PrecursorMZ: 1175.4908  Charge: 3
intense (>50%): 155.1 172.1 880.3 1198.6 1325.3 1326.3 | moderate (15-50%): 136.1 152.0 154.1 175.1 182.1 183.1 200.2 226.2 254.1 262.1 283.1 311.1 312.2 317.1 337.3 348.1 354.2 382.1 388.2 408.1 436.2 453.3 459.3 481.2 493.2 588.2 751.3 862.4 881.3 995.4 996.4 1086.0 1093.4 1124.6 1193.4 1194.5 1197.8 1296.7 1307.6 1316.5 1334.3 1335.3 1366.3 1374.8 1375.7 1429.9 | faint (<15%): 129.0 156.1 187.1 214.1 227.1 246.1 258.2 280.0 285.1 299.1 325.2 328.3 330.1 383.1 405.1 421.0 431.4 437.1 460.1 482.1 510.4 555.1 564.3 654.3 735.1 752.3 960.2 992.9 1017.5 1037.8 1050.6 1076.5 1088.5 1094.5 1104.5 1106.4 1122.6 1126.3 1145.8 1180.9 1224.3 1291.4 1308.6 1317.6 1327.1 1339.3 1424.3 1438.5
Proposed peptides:
1. QAPGVGAVGGAS[Phospho]PEREEVGAGYNS[Phospho]EDEYEAAAAR: 0.95
Mods: phosphorylation on S12 and phosphorylation on S24; Chemical formula: C140H216N42O61P2; Calculated mass: 3523.4566 Da; Precursor error: -1.7 ppm; Matched intensity: 39%; Source protein: OTU domain-containing protein 5 (Otud5, Q3U2S4); Position in protein: 154-187; Taxon: Mus musculus; Measured neutral mass: 3523.451 Da
What each peak is:
175.1	y1
246.1	y2
317.1	y3
388.2	y4
459.3	y5
588.2	y6
751.3	y7
880.3	y8
995.4	y9
1291.4	y11
1198.6	y21++
1366.3	y24++
200.2	b2
354.2	b4
453.3	b5
510.4	b6
862.4	y8-H2O
1106.4	y10-H2O
1193.4	y11-H3PO4
1307.6	y12-H3PO4
182.1	b2-H2O
436.2	b5-NH3
493.2	b6-NH3
564.3	b7-NH3
172.1	a2
136.1	Y immonium
460.1	y5 M+1
752.3	y7 M+1
881.3	y8 M+1
996.4	y9 M+1
1194.5	y11-H3PO4 M+1
1308.6	y12-H3PO4 M+1

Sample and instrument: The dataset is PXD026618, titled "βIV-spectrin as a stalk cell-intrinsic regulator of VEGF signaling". The sample is from Mus musculus. The sample: material: endothelial cells; extract: phosphopeptide enrichment, TiO2. What were the spectra measured on? Orbitrap Fusion Lumos. Fragment m/z values are accurate only to about 0.5.